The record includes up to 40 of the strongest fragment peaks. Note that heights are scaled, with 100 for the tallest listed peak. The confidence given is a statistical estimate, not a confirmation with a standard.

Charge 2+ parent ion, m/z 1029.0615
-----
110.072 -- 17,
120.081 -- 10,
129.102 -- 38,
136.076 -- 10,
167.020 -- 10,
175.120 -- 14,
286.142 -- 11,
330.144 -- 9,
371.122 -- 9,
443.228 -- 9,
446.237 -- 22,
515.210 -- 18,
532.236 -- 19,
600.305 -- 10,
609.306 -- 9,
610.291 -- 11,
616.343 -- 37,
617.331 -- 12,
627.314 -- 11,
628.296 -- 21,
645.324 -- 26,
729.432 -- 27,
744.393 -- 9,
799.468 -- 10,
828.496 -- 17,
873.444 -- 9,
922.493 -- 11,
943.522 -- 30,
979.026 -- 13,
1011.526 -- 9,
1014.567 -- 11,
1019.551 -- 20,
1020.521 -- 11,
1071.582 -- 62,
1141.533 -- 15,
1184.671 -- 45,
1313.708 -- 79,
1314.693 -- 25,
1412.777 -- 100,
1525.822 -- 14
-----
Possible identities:
1. TTTNNIVEIQDVLGIEAAR	90%
Formula: C87H149N25O32
Mass error: +13.8 ppm
Matched intensity: 69%
Bonds covered: 11 of 18
From protein: DNA-directed RNA polymerase subunit Rpo1C (rpo1C, Q6LXI7)
Organism: Methanococcus maripaludis
Precursor neutral mass: 2056.108 Da
Peaks accounted for:
175.120: y1
446.237: y4
616.343: y6
729.432: y7
828.496: y8
943.522: y9
1071.582: y10
1184.671: y11
1313.708: y12
1412.777: y13
532.236: b5
645.324: b6
744.393: b7
873.444: b8
286.142: b3-H2O
515.210: b5-NH3
627.314: b6-H2O
628.296: b6-NH3
617.331: a6
330.144: internal TNN
443.228: internal TNNI

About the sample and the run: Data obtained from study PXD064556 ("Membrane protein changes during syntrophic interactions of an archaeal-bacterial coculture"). The study's record names Nitratidesulfovibrio vulgaris str. Hildenborough and Methanococcus maripaludis S2. The sample: treatment: monoculture; material: whole cells; medium: CCMA medium, anaerobic, 37 °C; time: stationary phase. enzyme=trypsin. MS instrument: Orbitrap Exploris 480 | fragmentation: HCD.